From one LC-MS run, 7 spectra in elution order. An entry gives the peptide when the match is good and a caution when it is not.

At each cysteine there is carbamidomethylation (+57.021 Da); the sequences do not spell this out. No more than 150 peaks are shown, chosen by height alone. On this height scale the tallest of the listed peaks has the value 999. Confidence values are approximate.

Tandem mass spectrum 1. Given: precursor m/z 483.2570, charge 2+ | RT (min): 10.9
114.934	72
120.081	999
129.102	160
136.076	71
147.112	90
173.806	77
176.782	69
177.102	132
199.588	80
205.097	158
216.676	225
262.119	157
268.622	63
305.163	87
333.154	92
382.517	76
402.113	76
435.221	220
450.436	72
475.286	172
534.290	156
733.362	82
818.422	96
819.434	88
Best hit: FGGAVVSNSK, 99%
Intensity explained: 63%; Neutral mass: 964.499 Da; Order not shown by the fragments: F1-G2, S7-S9
Fragment assignments: 147.112: y1 | 435.221: y4 | 534.290: y5 | 205.097: b2 | 262.119: b3 | 333.154: b4 | 129.102: y1-H2O | 177.102: a2 | 305.163: a4 | 120.081: immonium F

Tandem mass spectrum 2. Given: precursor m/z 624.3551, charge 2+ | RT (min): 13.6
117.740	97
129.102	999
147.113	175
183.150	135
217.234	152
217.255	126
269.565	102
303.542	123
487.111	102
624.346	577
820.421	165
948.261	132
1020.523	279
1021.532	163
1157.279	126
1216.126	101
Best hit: KVTVICAESIK, 90%
Intensity explained: 50%; Neutral mass: 1246.696 Da; Order not shown by the fragments: K1-V2, T3-V4, I5-I10
Fragment assignments: 147.113: y1 | 820.421: y7 | 1020.523: y9 | 129.102: y1-H2O | 1021.532: y9 M+1

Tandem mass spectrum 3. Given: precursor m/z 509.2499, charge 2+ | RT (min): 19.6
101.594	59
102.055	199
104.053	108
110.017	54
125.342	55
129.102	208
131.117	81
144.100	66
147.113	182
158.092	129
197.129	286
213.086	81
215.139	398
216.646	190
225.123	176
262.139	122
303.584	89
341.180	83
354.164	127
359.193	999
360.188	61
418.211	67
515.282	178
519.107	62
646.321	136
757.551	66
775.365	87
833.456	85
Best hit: ELEMGVPDK, 99%
Intensity explained: 76%; Neutral mass: 1016.485 Da; Order not shown by the fragments: E1-L2, G5-V6
Fragment assignments: 147.113: y1 | 262.139: y2 | 359.193: y3 | 515.282: y5 | 646.321: y6 | 775.365: y7 | 129.102: y1-H2O | 341.180: y3-H2O | 225.123: b2-H2O | 354.164: b3-H2O | 102.055: a1 | 215.139: a2 | 197.129: VP internal | 213.086: PD internal | 104.053: immonium M

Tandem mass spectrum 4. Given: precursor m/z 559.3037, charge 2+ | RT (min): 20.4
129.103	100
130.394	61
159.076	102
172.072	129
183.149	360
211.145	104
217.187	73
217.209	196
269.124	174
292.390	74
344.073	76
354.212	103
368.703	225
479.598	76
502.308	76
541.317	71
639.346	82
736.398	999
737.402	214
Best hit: GNPLPSTYLR, 90%
Intensity explained: 69%; Neutral mass: 1116.593 Da; Order not shown by the fragments: G1-N2, S6-R10
Fragment assignments: 639.346: y5 | 736.398: y6 | 368.703: y6++ | 172.072: b2 | 269.124: b3 | 183.149: PL-CO internal | 211.145: PL internal | 737.402: y6 M+1

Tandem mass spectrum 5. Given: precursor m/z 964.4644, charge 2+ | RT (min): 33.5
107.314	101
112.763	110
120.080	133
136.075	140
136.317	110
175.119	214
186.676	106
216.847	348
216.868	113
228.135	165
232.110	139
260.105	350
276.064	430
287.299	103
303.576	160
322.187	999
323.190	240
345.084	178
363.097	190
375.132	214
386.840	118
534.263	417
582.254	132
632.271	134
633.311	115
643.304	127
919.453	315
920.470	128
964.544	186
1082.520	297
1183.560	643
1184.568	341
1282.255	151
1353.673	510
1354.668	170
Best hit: VCDSIGITYSGLQPDFR, 99%
Intensity explained: 73%; Neutral mass: 1926.914 Da; Order not shown by the fragments: V1-C2, S4-I5, S10-Q13, P14-D15
Fragment assignments: 175.119: y1 | 322.187: y2 | 534.263: y4 | 919.453: y8 | 1082.520: y9 | 1183.560: y10 | 1353.673: y12 | 260.105: b2 | 375.132: b3 | 632.271: b6 | 232.110: a2 | 276.064: CD internal | 345.084: CDS-H2O internal | 363.097: CDS internal | 120.080: immonium F | 136.075: immonium Y | 323.190: y2 M+1 | 1184.568: y10 M+1 | 1354.668: y12 M+1

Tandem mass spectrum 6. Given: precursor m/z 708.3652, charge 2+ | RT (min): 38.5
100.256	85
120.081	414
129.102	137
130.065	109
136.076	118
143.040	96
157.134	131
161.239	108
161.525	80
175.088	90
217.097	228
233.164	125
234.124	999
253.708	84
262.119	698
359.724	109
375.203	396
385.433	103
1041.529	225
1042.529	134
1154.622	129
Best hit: NFIFSSMDTLIK, 60%
Neutral mass: 1414.716 Da
Fragment assignments: 1041.529: y9 | 1154.622: y10 | 262.119: b2 | 375.203: b3 | 129.102: y1-H2O | 234.124: a2 | 120.081: immonium F | 1042.529: y9 M+1

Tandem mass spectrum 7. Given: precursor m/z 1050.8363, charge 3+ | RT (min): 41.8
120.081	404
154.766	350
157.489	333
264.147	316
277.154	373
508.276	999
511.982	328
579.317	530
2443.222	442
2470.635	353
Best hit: YIVYDHGGGTLDVSAFEFGDSVLEAPYTK, 60%
Neutral mass: 3149.487 Da
Fragment assignments: 508.276: y4 | 579.317: y5 | 277.154: b2 | 120.081: immonium F

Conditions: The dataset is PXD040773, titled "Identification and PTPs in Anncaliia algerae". Species sampled: Anncaliia algerae. Sample conditions: material: purified polar tubes from germinated spores; extract: sequential extract: 2.5% SDS, then 2.5% SDS with 100 mM DTT. The proteins had been digested by trypsin. How were the spectra acquired? On Q Exactive HF, using HCD.